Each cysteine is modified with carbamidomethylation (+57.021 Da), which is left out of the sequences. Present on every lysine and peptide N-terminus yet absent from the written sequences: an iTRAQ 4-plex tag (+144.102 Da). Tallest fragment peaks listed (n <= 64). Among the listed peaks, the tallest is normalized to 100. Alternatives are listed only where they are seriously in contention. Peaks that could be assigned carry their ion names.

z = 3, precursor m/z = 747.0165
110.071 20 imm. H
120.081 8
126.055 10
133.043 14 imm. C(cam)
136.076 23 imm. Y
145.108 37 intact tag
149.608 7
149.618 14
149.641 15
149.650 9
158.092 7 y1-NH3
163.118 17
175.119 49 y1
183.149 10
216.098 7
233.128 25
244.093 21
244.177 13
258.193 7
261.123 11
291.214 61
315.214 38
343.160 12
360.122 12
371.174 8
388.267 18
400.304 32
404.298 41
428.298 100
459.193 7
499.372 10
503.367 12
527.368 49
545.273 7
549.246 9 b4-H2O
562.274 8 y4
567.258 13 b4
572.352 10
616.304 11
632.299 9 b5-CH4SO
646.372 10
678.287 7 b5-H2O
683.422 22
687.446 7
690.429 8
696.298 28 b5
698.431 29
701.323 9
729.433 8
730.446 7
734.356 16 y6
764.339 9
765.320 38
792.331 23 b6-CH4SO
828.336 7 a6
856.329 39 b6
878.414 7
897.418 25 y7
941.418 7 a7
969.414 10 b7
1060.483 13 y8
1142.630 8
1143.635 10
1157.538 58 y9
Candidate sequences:
  TM[Oxidation]SSECLLPYYTAHSYR 99%
Modified residues: oxidation on M2; Chemical formula: C95[13C]3H147N24[15N]O31S2; Source protein: Golgi-associated RAB2B interactor protein 3 (Garin3, Q5STT6); Location: 7-23; Species: Mus musculus

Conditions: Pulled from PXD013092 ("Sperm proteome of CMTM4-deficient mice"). This one is from Mus musculus. Digestion of the proteins employed trypsin. Acquisition instrument: Q Exactive.